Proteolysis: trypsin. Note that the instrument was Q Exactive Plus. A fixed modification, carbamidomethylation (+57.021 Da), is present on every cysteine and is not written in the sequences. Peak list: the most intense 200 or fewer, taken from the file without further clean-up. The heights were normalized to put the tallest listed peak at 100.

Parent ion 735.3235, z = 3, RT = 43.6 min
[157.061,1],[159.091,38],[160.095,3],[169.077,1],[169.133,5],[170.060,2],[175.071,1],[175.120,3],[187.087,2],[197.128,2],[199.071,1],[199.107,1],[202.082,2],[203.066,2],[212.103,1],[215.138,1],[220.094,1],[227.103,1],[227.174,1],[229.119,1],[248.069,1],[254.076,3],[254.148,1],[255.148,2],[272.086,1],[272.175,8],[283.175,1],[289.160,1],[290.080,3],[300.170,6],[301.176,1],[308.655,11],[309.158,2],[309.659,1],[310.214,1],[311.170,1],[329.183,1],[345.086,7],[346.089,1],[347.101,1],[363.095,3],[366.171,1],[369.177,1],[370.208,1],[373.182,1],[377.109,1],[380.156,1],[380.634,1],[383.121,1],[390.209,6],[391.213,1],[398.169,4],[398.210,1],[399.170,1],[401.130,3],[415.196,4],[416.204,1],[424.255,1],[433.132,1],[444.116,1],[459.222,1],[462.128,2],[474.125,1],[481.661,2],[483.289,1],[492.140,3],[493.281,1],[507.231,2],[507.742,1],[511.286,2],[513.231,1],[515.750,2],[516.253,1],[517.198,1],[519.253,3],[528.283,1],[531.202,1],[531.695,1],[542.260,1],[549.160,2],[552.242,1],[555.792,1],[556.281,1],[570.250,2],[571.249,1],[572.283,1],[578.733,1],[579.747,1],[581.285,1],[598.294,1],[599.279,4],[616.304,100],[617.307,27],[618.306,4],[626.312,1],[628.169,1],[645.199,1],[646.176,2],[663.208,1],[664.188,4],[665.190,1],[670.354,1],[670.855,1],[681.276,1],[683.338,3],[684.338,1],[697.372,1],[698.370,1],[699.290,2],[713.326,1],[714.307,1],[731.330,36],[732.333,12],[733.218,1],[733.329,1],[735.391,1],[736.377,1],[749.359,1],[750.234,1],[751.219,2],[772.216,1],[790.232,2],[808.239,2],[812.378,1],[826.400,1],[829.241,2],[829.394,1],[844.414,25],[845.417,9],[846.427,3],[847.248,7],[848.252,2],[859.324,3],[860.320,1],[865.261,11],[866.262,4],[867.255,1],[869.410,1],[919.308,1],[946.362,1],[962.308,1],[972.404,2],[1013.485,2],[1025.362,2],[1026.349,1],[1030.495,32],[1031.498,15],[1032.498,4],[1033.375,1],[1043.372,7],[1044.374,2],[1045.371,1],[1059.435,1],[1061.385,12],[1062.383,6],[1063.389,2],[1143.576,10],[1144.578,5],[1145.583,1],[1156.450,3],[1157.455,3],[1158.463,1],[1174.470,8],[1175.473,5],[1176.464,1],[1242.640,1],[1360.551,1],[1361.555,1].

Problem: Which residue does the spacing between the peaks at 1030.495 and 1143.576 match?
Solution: The difference is 113.081, which corresponds to leucine or isoleucine (L/I), residue mass 113.084.

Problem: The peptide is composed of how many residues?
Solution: Residues: 20.

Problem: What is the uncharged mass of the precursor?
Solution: Neutral mass = 3 × (m/z − 1.00728) = 2202.949 Da.

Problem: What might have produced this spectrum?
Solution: DSCEGDSGGPVIWLDPETNR
Confidence: 0.99

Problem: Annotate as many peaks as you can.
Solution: 159.091 = imm. W; 160.095 = imm. W iso1; 169.133 = int(PV-28); 175.071 = a2; 175.120 = y1; 197.128 = int(PV); 199.107 = int(PE-28); 202.082 = int(SGG); 203.066 = b2; 212.103 = int(GGP); 227.103 = int(PE); 229.119 = int(LD); 248.069 = int(SC); 254.148 = int(GPV); 272.175 = int(IW-28); 289.160 = y2; 290.080 = int(CE); 300.170 = int(IW); 301.176 = int(IW) iso1; 308.655 = y5(2+); 309.158 = y5(2+) iso1; 309.659 = y5(2+) iso2; 310.214 = int(PVI); 311.170 = int(GGPV); 345.086 = b3-18; 346.089 = b3-18 iso1; 347.101 = int(CEG); 363.095 = b3; 366.171 = y6(2+); 373.182 = y3-17; 377.109 = int(SCE); 390.209 = y3; 391.213 = y3 iso1; 415.196 = int(WLD); 462.128 = int(CEGD); 474.125 = b4-18; 492.140 = b4; 507.231 = y8-17(2+); 515.750 = y8(2+); 516.253 = y8(2+) iso1; 519.253 = y4; 528.283 = int(IWLD); 549.160 = b5; 598.294 = y5-18; 599.279 = y5-17; 616.304 = y5; 617.307 = y5 iso1; 618.306 = y5 iso2; 646.176 = b6-18; 664.188 = b6; 665.190 = b6 iso1; 670.354 = y11(2+); 670.855 = y11(2+) iso1; 713.326 = y6-18; 714.307 = y6-17; 731.330 = y6; 732.333 = y6 iso1; 751.219 = b7; 790.232 = b8-18; 808.239 = b8; 826.400 = y7-18; 844.414 = y7; 845.417 = y7 iso1; 846.427 = y7 iso2; 847.248 = b9-18; 848.252 = b9-18 iso1; 865.261 = b9; 866.262 = b9 iso1; 962.308 = b10; 1030.495 = y8; 1031.498 = y8 iso1; 1032.498 = y8 iso2; 1043.372 = b11-18; 1044.374 = b11-18 iso1; 1045.371 = b11-18 iso2; 1061.385 = b11; 1062.383 = b11 iso1; 1063.389 = b11 iso2; 1143.576 = y9; 1144.578 = y9 iso1; 1145.583 = y9 iso2; 1156.450 = b12-18; 1157.455 = b12-18 iso1; 1158.463 = b12-18 iso2; 1174.470 = b12; 1175.473 = b12 iso1; 1242.640 = y10; 1360.551 = b13; 1361.555 = b13 iso1

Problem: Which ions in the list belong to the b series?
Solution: b2, b3, b4, b5, b6, b7, b8, b9, b10, b11, b12 and b13.

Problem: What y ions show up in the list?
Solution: y1, y2, y3, y4, y5, y6, y7, y8, y9, y10 and y11.